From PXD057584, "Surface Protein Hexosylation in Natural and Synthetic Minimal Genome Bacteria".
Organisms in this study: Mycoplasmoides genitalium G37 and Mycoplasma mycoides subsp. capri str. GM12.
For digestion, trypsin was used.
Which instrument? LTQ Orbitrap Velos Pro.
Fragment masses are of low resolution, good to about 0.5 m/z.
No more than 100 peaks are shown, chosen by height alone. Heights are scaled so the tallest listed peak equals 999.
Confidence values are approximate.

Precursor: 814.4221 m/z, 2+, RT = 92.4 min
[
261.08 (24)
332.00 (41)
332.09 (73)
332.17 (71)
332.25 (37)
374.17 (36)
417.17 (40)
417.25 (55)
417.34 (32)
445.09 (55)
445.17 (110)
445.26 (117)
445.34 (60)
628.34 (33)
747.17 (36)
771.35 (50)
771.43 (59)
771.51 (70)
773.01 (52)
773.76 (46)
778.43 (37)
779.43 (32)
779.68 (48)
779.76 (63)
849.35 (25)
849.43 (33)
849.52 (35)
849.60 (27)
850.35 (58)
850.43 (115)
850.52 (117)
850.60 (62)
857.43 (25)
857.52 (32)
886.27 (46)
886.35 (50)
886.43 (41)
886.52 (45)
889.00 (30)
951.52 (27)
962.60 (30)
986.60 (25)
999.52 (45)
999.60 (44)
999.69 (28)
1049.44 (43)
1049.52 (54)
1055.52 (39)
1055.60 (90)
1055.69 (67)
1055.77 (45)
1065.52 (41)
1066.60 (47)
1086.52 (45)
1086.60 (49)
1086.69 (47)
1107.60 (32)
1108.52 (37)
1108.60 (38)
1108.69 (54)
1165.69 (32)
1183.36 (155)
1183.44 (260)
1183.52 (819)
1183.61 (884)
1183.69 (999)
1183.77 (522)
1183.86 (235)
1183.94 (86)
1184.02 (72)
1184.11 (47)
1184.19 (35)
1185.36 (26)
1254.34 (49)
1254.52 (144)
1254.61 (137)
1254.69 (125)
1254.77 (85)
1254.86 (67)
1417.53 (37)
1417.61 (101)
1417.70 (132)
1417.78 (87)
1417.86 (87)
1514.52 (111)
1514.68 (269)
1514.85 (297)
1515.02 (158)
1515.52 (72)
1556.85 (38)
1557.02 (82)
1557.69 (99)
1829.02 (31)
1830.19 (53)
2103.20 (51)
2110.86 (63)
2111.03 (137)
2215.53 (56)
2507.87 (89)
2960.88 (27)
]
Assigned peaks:
  1183.69 y11
  1514.85 y14
  1254.52 y12
  1417.70 y13
  445.26 b4
  771.51 y7
  417.25 a4
  886.35 y8
  999.52 y9
  374.17 b3
  1165.69 y11-H2O
  857.52 b8
Putative peptide: LPYAPSLDTAGFFTK (confidence 90%)
Mods: none
Molecular formula: C78H114N16O22
Calculated mass: 1626.8294 Da
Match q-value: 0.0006
From protein: Amidase family protein (TS59_0837, A0AAE2EI44)
Location: 201-215
Measured neutral mass: 1626.830 Da